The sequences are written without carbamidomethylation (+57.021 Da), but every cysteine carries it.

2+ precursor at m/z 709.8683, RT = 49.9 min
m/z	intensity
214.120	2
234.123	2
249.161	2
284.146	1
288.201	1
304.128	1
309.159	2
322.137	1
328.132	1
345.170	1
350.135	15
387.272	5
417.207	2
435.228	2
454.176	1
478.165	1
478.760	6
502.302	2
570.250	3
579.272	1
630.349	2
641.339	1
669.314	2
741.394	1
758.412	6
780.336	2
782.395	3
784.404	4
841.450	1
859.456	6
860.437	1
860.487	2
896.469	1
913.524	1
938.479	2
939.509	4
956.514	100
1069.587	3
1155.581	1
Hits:
1) ADYIPTQQDVLR 0.99
PTMs: none
Chemical formula: C62H99N17O21
Error: +1.3 ppm
Share of listed intensity explained: 78%
Bond coverage: 8 of 11
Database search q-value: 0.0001
Interpreted peaks: 288.201 -> y(2); 322.137 -> a(3); 350.135 -> b(3); 387.272 -> y(3); 478.760 -> y(8)^2+; 502.302 -> y(4); 570.250 -> int. PTQQD; 630.349 -> y(5); 669.314 -> int. PTQQDV; 741.394 -> y(6)-17; 758.412 -> y(6); 841.450 -> y(7)-18; 859.456 -> y(7); 956.514 -> y(8); 1069.587 -> y(9)

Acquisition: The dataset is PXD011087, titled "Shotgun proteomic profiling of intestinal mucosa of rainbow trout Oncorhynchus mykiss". Organism(s): Oncorhynchus mykiss. Sample conditions: material: posterior intestinal mucosa; treatment: mock exposure (sterile tryptic soya broth); time: 3 days post exposure; extract: FASP tryptic digest. Protease: trypsin. Run on TripleTOF 5600.